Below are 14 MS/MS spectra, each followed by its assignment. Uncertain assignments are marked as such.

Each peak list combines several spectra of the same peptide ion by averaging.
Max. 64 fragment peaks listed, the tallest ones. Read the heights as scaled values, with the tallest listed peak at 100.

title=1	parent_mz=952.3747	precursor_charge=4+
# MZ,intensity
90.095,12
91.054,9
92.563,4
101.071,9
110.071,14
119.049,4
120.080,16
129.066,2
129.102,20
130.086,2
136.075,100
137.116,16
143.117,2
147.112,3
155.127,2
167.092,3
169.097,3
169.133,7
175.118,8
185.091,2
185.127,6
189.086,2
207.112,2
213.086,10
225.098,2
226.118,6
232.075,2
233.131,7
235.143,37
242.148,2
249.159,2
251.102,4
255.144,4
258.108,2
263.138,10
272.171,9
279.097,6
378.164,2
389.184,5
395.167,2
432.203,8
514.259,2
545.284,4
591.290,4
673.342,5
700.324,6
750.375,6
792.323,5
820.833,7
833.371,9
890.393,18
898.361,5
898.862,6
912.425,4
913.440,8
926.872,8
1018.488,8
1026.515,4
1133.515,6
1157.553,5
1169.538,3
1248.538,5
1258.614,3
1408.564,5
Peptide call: VYDTDDEENHQEFTCQPDMTC(+57.02)DDKGC(+57.02)QLC(+57.02)PR
Match probability: 99%
Protein match: Nitrate/nitrite sensor protein NarX (narX, P0AFA2)
Peak annotations: 101.071 immonium Q; 110.071 immonium H; 120.080 immonium F; 136.075 immonium Y; 175.118 y1; 185.091 int(PD-CO); 213.086 int(PD); 226.118 int(QP); 232.075 int(CQ); 235.143 a2; 242.148 int(QL); 251.102 int(YD-CO); 255.144 y2-NH3; 258.108 int(QE); 263.138 b2; 272.171 y2; 279.097 int(YD); 378.164 b3; 395.167 int(HQE); 432.203 y3; 545.284 y4; 673.342 y5; 820.833 y13++; 833.371 y6; 890.393 y7; 926.872 y15++; 1018.488 y8; 1133.515 y9; 1248.538 y10; 1408.564 y11

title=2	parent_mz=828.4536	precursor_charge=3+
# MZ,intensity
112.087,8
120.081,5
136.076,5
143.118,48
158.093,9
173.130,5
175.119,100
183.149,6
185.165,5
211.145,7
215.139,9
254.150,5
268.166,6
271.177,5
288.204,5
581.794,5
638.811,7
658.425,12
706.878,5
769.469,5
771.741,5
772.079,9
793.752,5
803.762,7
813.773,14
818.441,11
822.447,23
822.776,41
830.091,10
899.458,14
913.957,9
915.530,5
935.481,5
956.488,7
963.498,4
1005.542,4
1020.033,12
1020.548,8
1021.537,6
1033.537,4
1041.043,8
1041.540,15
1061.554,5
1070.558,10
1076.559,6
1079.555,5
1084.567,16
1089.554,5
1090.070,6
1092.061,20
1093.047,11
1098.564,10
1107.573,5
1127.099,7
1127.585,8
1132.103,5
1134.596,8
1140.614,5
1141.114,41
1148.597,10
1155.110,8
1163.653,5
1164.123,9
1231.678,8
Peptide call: AVITGLGIVSSIGNNQQE(+43.99)VLASLR
Match probability: 60%
Peak annotations: 112.087 immonium R-NH3; 143.118 a2; 158.093 y1-NH3; 175.119 y1; 215.139 int(IT); 271.177 y2-NH3; 288.204 y2; 658.425 y6; 771.741 y22+++; 772.079 y22+++ 13C; 822.447 p-H2O+++; 822.776 p-NH3+++; 956.488 y18-NH3++; 1021.537 y19++; 1041.043 y20-H2O++; 1041.540 y20-NH3++; 1070.558 y9-NH3; 1092.061 y21-NH3++; 1148.597 y22-NH3++

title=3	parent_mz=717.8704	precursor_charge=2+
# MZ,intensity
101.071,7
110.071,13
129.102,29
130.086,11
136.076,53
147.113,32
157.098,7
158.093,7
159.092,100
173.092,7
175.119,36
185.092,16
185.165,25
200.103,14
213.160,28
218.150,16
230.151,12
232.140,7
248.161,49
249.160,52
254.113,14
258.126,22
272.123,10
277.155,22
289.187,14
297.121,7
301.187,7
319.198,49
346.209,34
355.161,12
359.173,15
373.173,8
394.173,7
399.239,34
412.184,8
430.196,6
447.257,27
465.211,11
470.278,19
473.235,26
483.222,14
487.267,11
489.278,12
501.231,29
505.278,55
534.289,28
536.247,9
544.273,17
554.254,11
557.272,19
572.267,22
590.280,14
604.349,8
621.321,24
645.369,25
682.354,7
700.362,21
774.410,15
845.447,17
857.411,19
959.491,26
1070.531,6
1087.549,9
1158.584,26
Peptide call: YIAQNAEGVTVNR
Match probability: 99%
Protein match: Formate dehydrogenase-O major subunit (fdoG, P32176)
Peak annotations: 101.071 immonium Q; 136.076 immonium Y; 158.093 y1-NH3; 175.119 y1; 249.160 a2; 277.155 b2; 489.278 y4; 544.273 y10++; 645.369 y6; 774.410 y7; 845.447 y8; 959.491 y9; 1070.531 y10-NH3; 1087.549 y10; 1158.584 y11

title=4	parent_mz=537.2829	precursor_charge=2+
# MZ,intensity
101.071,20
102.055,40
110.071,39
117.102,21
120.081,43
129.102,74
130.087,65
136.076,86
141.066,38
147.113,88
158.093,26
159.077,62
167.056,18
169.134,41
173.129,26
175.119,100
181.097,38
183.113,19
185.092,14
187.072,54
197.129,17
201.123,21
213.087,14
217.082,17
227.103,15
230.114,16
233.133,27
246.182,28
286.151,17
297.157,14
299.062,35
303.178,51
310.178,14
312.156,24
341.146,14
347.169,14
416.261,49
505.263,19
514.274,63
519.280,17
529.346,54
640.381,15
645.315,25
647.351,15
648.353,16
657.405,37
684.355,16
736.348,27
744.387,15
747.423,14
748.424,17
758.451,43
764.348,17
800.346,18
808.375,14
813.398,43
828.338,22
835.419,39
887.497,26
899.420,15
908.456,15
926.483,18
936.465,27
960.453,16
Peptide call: GEETQLIGAR
Match probability: 99%
Protein match: 2-dehydro-3-deoxygalactonokinase (dgoK, P31459)
Peak annotations: 101.071 immonium Q; 102.055 immonium E; 158.093 y1-NH3; 159.077 a2; 175.119 y1; 187.072 b2; 286.151 y3-NH3; 303.178 y3; 416.261 y4; 529.346 y5; 640.381 y6-NH3; 657.405 y6; 758.451 y7; 887.497 y8

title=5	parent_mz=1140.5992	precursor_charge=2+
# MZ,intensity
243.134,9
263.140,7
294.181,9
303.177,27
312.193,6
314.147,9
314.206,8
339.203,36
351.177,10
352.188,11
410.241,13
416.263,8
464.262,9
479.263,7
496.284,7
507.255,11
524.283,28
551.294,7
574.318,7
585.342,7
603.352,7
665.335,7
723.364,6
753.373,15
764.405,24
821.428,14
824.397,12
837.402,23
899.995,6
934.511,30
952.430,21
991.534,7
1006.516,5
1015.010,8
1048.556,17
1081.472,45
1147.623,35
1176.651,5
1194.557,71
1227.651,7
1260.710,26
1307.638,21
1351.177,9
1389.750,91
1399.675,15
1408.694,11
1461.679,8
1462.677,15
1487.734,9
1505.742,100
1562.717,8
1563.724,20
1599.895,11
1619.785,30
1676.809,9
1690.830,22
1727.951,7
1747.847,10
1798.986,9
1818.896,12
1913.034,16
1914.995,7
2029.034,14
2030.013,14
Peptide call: VWQIVAAIPEGYVTTYGDVAK
Match probability: 60%
Peak annotations: 753.373 y7; 837.402 y8-NH3; 1147.623 b11-NH3; 1399.675 y13

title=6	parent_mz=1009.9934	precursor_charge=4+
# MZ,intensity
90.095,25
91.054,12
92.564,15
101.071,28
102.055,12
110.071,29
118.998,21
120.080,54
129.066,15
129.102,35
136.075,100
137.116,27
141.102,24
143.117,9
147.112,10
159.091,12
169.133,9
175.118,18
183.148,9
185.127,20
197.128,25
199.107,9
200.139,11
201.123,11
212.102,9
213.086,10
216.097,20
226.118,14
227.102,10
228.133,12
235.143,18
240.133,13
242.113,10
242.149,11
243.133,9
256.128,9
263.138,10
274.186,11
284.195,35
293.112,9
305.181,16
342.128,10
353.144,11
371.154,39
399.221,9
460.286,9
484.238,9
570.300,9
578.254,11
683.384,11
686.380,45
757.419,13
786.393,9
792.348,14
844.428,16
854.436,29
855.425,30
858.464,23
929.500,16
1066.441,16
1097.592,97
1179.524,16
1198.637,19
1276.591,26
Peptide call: YVIGHLCSSSTQPASDIYEDEGILM(+15.99)ITPAATAPELTAR
Match probability: 90%
Protein match: Leu/Ile/Val-binding protein (livJ, P0AD96)
Peak annotations: 101.071 immonium Q; 102.055 immonium E; 110.071 immonium H; 136.075 immonium Y; 175.118 y1; 235.143 a2; 240.133 int(PAA); 256.128 int(PAS); 263.138 b2; 284.195 int(GIL); 371.154 int(PASD); 460.286 y4; 484.238 int(PASDI); 570.300 b5; 683.384 b6; 686.380 y6; 757.419 y7; 786.393 b7; 858.464 y8; 929.500 y9; 1097.592 y11; 1198.637 y12; 1276.591 b12

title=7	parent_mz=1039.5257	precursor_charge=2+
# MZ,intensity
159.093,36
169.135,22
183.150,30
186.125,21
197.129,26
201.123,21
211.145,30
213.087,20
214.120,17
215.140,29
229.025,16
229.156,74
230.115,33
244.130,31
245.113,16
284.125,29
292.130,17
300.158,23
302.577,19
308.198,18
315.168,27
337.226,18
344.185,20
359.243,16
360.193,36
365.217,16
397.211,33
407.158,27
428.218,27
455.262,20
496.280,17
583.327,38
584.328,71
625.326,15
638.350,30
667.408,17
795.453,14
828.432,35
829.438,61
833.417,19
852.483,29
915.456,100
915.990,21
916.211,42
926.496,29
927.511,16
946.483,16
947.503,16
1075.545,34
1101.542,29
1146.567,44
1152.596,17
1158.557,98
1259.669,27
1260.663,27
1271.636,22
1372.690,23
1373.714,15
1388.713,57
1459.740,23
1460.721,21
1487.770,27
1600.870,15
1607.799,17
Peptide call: YQDALVELAELREPVDAF
Match probability: 99%
Protein match: Glycine--tRNA ligase beta subunit (glyS, P00961)
Peak annotations: 292.130 b2; 300.158 int(DAL); 407.158 b3; 428.218 int(QDAL); 833.417 y7; 915.456 b8-NH3; 1075.545 y9; 1259.669 y11; 1260.663 y11 13C; 1388.713 y12; 1487.770 y13; 1600.870 y14

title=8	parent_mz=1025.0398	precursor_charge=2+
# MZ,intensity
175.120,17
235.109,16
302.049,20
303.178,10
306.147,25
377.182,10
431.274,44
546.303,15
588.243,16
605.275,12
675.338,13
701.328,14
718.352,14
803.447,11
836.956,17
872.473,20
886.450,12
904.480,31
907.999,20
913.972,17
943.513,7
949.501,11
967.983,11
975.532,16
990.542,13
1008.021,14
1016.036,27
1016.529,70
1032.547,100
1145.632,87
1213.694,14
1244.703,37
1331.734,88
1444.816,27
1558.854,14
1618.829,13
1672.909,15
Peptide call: YAAANNLSVIGATKEDKQR
Match probability: 99%
Protein match: DNA damage-inducible protein I (dinI, P0ABR1)
Peak annotations: 175.120 y1; 235.109 b2; 303.178 y2; 306.147 b3; 377.182 b4; 431.274 y3; 546.303 y4; 588.243 b6-NH3; 605.275 b6; 675.338 y5; 701.328 b7-NH3; 718.352 b7; 803.447 y6; 836.956 y15++; 872.473 y16++; 886.450 b9-H2O; 907.999 y17++; 943.513 y18++; 975.532 y8; 1016.036 p-H2O++; 1016.529 p-NH3++; 1032.547 y9; 1244.703 y11; 1331.734 y12; 1444.816 y13; 1558.854 y14; 1618.829 b16; 1672.909 y15

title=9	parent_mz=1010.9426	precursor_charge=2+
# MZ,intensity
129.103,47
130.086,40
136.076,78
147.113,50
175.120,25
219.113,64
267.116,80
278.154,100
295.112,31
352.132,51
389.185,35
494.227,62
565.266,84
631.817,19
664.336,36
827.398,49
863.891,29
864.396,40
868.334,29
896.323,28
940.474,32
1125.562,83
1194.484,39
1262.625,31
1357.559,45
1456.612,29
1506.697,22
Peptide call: YMGYDEHGQLYVASEMK
Match probability: 99%
Protein match: Asparagine synthetase B [glutamine-hydrolyzing] (asnB, P22106)
Peak annotations: 129.103 y1-H2O; 130.086 y1-NH3; 136.076 immonium Y; 147.113 y1; 267.116 a2; 278.154 y2; 295.112 b2; 352.132 b3; 389.185 y3-H2O; 494.227 y4; 565.266 y5; 631.817 y11++; 664.336 y6; 827.398 y7; 863.891 y15++; 864.396 y15++ 13C; 868.334 a7; 896.323 b7; 940.474 y8; 1125.562 y10; 1194.484 b10; 1262.625 y11; 1357.559 b11; 1456.612 b12; 1506.697 y13

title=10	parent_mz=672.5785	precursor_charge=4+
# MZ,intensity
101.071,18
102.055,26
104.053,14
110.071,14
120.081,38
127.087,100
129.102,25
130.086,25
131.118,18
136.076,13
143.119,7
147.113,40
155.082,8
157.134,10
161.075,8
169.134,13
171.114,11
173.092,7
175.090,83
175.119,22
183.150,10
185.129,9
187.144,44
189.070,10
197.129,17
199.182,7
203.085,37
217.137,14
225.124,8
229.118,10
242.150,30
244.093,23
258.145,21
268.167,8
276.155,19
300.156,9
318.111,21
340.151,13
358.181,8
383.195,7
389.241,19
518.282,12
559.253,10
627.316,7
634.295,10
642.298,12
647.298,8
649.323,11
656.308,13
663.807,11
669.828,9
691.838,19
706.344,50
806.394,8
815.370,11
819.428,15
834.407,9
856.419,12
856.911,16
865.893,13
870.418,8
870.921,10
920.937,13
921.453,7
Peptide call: AMLQDIATLTGGTVISEEIGMELEK plus a potassium ion in place of a proton (+37.956 Da), site not determined
Match probability: 90%
Protein match: Chaperonin GroEL (groEL, P0A6F5)
Peak annotations: 101.071 immonium Q; 102.055 immonium E; 104.053 immonium M; 129.102 y1-H2O; 130.086 y1-NH3; 147.113 y1; 175.090 a2; 203.085 b2; 258.145 y2-H2O; 276.155 y2; 300.156 int(DIA); 318.111 int(GME); 389.241 y3; 518.282 y4; 559.253 b5; 649.323 y5; 706.344 y6; 815.370 y15++; 819.428 y7; 865.893 y16++

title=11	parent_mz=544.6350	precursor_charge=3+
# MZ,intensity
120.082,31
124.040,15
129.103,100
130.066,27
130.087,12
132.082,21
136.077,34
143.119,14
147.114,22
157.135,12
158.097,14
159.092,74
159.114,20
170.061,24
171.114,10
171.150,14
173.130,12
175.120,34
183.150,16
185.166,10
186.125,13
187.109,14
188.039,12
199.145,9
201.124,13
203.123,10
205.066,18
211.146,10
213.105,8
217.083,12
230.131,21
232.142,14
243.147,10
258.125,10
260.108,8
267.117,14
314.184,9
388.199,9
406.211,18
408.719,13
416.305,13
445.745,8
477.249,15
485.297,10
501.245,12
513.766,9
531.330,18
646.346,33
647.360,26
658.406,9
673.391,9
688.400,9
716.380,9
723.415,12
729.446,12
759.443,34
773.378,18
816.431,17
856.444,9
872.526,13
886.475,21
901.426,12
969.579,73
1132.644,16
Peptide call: WAGGKYPLLDDIKR
Match probability: 99%
Protein match: DNA adenine methylase (dam, P0AEE8)
Peak annotations: 136.077 immonium Y; 159.092 immonium W; 175.120 y1; 230.131 a2; 243.147 int(GGK); 258.125 b2; 314.184 int(AGGK); 406.211 int(GGKY); 416.305 y3; 485.297 y8++; 531.330 y4; 723.415 y13++; 759.443 y6; 856.444 b8-NH3; 872.526 y7; 969.579 y8; 1132.644 y9

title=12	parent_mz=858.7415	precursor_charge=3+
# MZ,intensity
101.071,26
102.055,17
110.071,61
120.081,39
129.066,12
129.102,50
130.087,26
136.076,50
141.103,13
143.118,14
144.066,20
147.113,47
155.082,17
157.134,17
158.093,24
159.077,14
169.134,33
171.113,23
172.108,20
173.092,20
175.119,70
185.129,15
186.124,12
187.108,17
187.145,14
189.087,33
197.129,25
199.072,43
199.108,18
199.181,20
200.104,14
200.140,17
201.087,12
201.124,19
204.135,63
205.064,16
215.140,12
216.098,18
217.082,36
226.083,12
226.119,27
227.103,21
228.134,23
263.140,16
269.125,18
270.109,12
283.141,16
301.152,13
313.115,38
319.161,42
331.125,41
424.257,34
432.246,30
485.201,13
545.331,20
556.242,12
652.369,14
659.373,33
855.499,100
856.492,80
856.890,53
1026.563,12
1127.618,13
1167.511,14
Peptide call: DTNAMAQGSVAESNATGNPVNLLDGK
Match probability: 90%
Peak annotations: 101.071 immonium Q; 102.055 immonium E; 129.102 y1-H2O; 130.087 y1-NH3; 147.113 y1; 186.124 y2-H2O; 187.108 y2-NH3; 189.087 a2; 199.072 b2-H2O; 204.135 y2; 217.082 b2; 269.125 int(GNP); 301.152 y3-H2O; 313.115 b3-H2O; 319.161 y3; 331.125 b3; 424.257 int(PVNL); 432.246 y4; 545.331 y5; 652.369 int(PVNLLD); 659.373 y6; 855.499 y8; 856.492 y8 13C; 1026.563 y10

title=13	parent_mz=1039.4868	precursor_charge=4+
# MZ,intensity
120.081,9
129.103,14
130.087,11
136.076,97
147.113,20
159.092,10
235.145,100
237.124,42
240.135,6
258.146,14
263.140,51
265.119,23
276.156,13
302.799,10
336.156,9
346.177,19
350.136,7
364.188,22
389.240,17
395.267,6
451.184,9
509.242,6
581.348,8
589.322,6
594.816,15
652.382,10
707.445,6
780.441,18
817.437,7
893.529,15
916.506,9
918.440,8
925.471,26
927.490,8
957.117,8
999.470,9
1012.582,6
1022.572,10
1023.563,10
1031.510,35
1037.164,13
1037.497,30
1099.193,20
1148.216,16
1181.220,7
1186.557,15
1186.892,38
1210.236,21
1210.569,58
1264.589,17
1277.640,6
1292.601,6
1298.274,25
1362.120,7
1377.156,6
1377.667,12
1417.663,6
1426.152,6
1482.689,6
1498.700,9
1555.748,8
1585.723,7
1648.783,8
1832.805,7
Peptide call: YVTYADFWIQDQEYRDPDTGQLFDRESLNAELEK
Match probability: 90%
Protein match: Serine/threonine kinase YeaG (yeaG, P0ACY3)
Peak annotations: 120.081 immonium F; 129.103 y1-H2O; 130.087 y1-NH3; 136.076 immonium Y; 147.113 y1; 159.092 immonium W; 235.145 a2; 237.124 int(TY-CO); 258.146 y2-H2O; 263.140 b2; 265.119 int(TY); 276.156 y2; 336.156 int(TYA); 346.177 b3-H2O; 350.136 int(YAD); 364.188 b3; 389.240 y3; 451.184 int(TYAD); 509.242 b4-H2O; 589.322 y5; 594.816 y10++; 918.440 y23+++; 925.471 y16++; 999.470 y25+++; 1031.510 y18++; 1037.164 y26+++; 1037.497 y26+++ 13C; 1099.193 y27+++; 1148.216 y28+++; 1186.557 y29+++; 1186.892 y29+++ 13C; 1210.236 y30+++; 1210.569 y30+++ 13C; 1264.589 y31+++; 1298.274 y32+++; 1377.156 y23++; 1377.667 y23++ 13C; 1426.152 y24-NH3++; 1498.700 y25++

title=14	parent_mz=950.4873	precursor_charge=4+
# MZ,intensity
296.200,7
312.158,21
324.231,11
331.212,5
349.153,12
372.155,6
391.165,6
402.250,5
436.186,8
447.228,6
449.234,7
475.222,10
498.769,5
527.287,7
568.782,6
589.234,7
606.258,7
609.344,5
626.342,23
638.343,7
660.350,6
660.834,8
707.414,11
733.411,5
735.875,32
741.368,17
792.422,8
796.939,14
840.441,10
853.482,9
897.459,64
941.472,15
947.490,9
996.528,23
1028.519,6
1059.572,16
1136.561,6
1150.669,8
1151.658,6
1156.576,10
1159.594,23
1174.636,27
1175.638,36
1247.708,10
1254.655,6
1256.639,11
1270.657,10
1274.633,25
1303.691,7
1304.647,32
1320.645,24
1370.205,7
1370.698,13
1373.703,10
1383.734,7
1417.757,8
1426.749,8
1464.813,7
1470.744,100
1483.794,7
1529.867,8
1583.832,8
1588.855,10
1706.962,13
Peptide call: YANSSTPLLITMRPLDWQQLPVDYVGVDSHAGVR
Match probability: 90%
Peak annotations: 312.158 int(PVD); 324.231 int(PLL); 331.212 y3; 349.153 b3; 402.250 y4; 436.186 b4; 449.234 y9++; 475.222 int(PVDY); 498.769 y10++; 606.258 b6-H2O; 626.342 y6; 735.875 y14++; 741.368 y7; 792.422 y15++; 840.441 y8; 897.459 y9; 947.490 b9; 996.528 y10; 1159.594 y11; 1254.655 b22-NH3++; 1274.633 y12; 1370.205 y24++; 1370.698 y24++ 13C; 1373.703 y13; 1426.749 y25++; 1470.744 y14; 1583.832 y15

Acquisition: This one is from Escherichia coli. Fragmentation: HCD.